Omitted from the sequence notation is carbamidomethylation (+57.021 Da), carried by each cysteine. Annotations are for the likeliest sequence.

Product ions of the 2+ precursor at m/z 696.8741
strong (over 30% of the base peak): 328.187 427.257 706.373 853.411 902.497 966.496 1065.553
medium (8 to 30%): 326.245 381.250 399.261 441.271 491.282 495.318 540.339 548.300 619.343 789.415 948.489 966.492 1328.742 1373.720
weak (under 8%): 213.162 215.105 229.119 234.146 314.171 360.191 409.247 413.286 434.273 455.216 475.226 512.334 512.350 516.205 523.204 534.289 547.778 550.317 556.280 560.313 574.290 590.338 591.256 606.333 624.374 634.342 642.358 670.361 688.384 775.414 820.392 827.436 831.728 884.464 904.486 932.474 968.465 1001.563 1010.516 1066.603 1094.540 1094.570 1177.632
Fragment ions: 328.187: b3; 706.373: y8; 853.411: y9; 427.257: b4; 1065.553: y11; 902.497: y10-CH4SO; 619.343: y7; 441.271: int. DLVL; 789.415: y9-CH4SO; 548.300: y6; 540.339: b5; 399.261: a4; 966.492: y10; 948.489: y10-H2O; 326.245: int. LVL; 491.282: y5; 234.146: y2; 1001.563: y11-CH4SO; 884.464: b9-H2O; 409.247: b4-H2O; 827.436: b8-H2O; 229.119: int. DL; 215.105: b2; 213.162: int. LV
Candidate peptides: {"VDLVLM(+15.99)SAGGSISK": "near certain, 99%"}
Error: +0.5 ppm; Share of listed intensity explained: 65%

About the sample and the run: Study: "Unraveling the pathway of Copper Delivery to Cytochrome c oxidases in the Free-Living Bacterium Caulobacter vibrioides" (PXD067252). The sample was obtained from Caulobacter vibrioides NA1000. The sample: strain: NA1000; material: whole cells. The proteins had been digested by trypsin. The peptides were measured on timsTOF Pro.